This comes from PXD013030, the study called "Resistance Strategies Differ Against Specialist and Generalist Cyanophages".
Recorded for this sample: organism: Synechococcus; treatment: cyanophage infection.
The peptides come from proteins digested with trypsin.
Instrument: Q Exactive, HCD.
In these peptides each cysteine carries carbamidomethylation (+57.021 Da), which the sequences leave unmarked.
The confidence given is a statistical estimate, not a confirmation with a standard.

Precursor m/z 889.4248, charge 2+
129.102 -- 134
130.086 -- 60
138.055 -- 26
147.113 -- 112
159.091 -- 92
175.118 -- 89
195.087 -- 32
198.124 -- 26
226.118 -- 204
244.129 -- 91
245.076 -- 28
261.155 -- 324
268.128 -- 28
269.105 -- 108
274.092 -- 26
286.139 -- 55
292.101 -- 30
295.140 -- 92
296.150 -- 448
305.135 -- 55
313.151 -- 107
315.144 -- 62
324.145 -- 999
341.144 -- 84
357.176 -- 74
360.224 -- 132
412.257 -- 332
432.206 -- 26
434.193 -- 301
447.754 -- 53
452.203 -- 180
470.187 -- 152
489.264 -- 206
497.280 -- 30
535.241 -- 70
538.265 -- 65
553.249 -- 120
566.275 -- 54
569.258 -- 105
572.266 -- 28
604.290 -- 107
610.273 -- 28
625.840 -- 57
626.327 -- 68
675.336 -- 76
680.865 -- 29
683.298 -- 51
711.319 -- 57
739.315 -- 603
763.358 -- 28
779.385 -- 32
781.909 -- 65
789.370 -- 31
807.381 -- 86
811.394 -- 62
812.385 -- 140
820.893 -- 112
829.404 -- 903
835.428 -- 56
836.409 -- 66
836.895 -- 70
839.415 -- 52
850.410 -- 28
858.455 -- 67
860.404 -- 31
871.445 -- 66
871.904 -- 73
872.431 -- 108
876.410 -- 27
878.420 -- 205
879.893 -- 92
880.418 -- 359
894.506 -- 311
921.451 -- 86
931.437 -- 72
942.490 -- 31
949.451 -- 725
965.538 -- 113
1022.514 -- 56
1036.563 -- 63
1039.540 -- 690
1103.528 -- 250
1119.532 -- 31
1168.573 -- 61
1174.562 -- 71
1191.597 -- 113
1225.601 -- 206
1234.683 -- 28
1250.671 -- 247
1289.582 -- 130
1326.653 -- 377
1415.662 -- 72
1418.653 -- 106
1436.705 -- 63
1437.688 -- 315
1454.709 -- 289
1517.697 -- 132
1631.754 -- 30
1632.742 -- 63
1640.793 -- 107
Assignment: HWQTGEPLPQDEVNK
Certainty: high, 90%
Formula: C78H116N22O26 | Theoretical neutral mass: 1776.8431 Da | Precursor mass error: -4.5 ppm | Share of listed intensity explained: 71% | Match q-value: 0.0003 | Neutral mass: 1776.835 Da | Order taken from the database: P9-Q10
Peak assignments: 324.15 (b2), 829.40 (y7), 949.45 (b8), 1039.54 (y9), 739.32 (b6), 296.15 (a2), 1326.65 (y12), 880.42 (prec-H2O²⁺), 261.16 (y2), 1437.69 (y13-NH3), 434.19 (b3-H2O), 1454.71 (y13), 1225.60 (y11), 489.26 (y4), 226.12 (int PQ), 452.20 (b3), 470.19 (int PQDE), 812.39 (y7-NH3), 129.10 (y1-H2O), 1517.70 (b13), 360.22 (y3), 1289.58 (b11), 553.25 (b4), 147.11 (y1), 820.89 (y14²⁺), 604.29 (y5), 1640.79 (y14), 569.26 (int PQDEV), 159.09 (Imm-W), 244.13 (y2-NH3), 807.38 (b14-H2O²⁺), 921.45 (a8), 341.14 (int PQD), 931.44 (b8-H2O), 1174.56 (b10), 535.24 (b4-H2O), 1436.71 (y13-H2O), 811.39 (y7-H2O), 315.14 (int WQ), 1168.57 (y10), 130.09 (y1-NH3), 711.32 (a6), 1022.51 (y9-NH3), 683.30 (int PQDEVN), 942.49 (y8), 1631.75 (b14), 610.27 (b5), 245.08 (int DE), 198.12 (int PQ-CO)